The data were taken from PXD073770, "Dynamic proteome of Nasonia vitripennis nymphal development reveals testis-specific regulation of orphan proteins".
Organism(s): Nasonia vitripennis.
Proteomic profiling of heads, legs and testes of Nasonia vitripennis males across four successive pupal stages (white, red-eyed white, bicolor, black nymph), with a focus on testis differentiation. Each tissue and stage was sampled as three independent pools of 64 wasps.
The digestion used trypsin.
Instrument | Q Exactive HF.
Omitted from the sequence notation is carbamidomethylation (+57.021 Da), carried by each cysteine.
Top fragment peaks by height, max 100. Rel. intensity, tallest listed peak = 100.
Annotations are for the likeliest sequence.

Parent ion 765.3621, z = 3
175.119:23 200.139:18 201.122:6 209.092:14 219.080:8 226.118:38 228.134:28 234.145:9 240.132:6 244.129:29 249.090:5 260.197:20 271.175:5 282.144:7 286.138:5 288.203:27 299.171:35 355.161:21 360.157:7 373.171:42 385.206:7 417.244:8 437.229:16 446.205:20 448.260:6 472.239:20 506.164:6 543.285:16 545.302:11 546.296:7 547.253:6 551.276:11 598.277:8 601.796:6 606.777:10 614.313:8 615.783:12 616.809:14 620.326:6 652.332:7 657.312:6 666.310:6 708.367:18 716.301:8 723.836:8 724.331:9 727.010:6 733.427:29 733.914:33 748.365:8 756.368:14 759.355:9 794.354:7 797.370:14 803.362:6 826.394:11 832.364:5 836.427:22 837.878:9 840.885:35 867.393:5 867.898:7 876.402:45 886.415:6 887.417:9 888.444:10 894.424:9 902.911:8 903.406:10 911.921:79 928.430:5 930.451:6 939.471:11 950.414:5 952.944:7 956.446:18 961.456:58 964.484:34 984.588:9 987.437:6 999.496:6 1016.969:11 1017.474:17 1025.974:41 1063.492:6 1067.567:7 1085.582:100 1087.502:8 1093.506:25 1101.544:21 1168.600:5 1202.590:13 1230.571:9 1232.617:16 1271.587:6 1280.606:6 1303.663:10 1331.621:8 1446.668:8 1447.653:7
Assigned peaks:
  175.119 y1
  226.118 b2-H2O
  244.129 b2
  271.175 y2-NH3
  288.203 y2
  355.161 b3-H2O
  373.171 b3
  417.244 y3
  472.239 b4
  545.302 y4
  551.276 y8(2+)
  601.796 y9(2+)
  614.313 b6
  657.312 y10-H2O(2+)
  708.367 y5
  723.836 y11(2+)
  759.355 p-H2O(3+)
  797.370 y12(2+)
  832.364 y13-NH3(2+)
  836.427 y6
  840.885 y13(2+)
  867.393 y14-H2O(2+)
  867.898 y14-NH3(2+)
  876.402 y14(2+)
  902.911 y15-H2O(2+)
  903.406 y15-NH3(2+)
  911.921 y15(2+)
  952.944 y16-NH3(2+)
  961.456 y16(2+)
  964.484 y7
  1016.969 y17-H2O(2+)
  1017.474 y17-H2O(2+)+i
  1025.974 y17(2+)
  1101.544 y8
  1202.590 y9
  1331.621 y10
  1446.668 y11
Leading candidate: DKEVAASFDETHQQYQELR
Posterior probability: 0.99
PTMs: none; Molecular formula: C98H148N28O36; Monoisotopic mass: 2293.0611 Da; Mass error: +1.5 ppm; Cleavages seen: 17 of 18; Observed mass: 2293.064 Da; Order not shown by the fragments: D1-K2
Probable second peptide in the scan: NLAM[+15.9949]PGEDAKLDLK (2+, m/z 765.90): b2 228.134, y2 260.197, b3 299.171, b4 446.205, y10 1085.582, y11 1232.617, b12 1271.587, y12 1303.663